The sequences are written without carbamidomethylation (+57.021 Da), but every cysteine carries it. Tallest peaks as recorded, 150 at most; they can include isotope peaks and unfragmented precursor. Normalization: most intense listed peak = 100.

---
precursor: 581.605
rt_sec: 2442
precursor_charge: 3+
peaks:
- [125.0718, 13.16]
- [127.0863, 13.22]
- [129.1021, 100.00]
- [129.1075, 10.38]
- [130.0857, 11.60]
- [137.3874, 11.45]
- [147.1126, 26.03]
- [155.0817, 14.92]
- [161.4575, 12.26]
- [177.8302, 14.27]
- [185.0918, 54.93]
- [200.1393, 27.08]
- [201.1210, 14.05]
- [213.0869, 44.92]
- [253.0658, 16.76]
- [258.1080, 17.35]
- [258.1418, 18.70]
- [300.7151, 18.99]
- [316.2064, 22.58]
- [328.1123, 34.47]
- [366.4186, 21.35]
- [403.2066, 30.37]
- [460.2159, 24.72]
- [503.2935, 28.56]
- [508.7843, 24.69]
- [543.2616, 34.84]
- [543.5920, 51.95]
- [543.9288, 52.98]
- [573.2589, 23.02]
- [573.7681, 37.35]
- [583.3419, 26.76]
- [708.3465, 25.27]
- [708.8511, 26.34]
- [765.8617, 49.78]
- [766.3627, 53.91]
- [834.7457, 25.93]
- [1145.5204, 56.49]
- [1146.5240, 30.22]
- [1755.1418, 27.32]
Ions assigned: 129.1021 is y1-H2O+, 130.0857 is y1-NH3+, 147.1126 is y1+, 185.0918 is a2+, 200.1393 is y2-H2O+, 201.1210 is y2-NH3+, 213.0869 is b2+, 258.1080 is internal-DAA, 328.1123 is b3+, 460.2159 is y7++, 503.2935 is y4+, 543.2616 is y14+++, 543.5920 is y14+++ isotope, 543.9288 is y14+++ 2nd isotope, 573.2589 is y9++, 708.3465 is y12++, 708.8511 is y12++ isotope, 765.8617 is y13++, 766.3627 is y13++ isotope, 1145.5204 is y9+, 1146.5240 is y9+ isotope
Candidate peptides: {"DPDAAKPEDWDERAK": "probable"}
Modified residues: none; Formula: C74H111N21O28; Theoretical neutral mass: 1741.7907 Da; Bond coverage: 7 of 14; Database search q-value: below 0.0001; From protein: Calreticulin (Calr, P14211); Organism: Mus musculus; Neutral mass: 1741.793 Da

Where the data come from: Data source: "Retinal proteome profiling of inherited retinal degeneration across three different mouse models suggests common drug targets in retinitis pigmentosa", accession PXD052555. organism=Mus musculus. Retinal proteomes of inherited retinal degeneration mouse models were compared with age- and sex-matched wild-type mice to find shared disease pathways and possible drug targets in retinitis pigmentosa. This set holds the rd10 cohort reared in darkness to postnatal day 28, then moved to cyclic light and sampled at postnatal day 38, with 6 rd10 and 6 wild-type retinas analysed by data-dependent acquisition. Sample conditions: material: retina; genotype: Pde6b rd10 homozygous; health: retinitis pigmentosa model; time: postnatal day 38; setting: dark rearing to postnatal day 28, then cyclic light rearing for 9 days; sex: female. Protease used: trypsin. The fragmentation method was HCD, and the measurements were made on Q Exactive.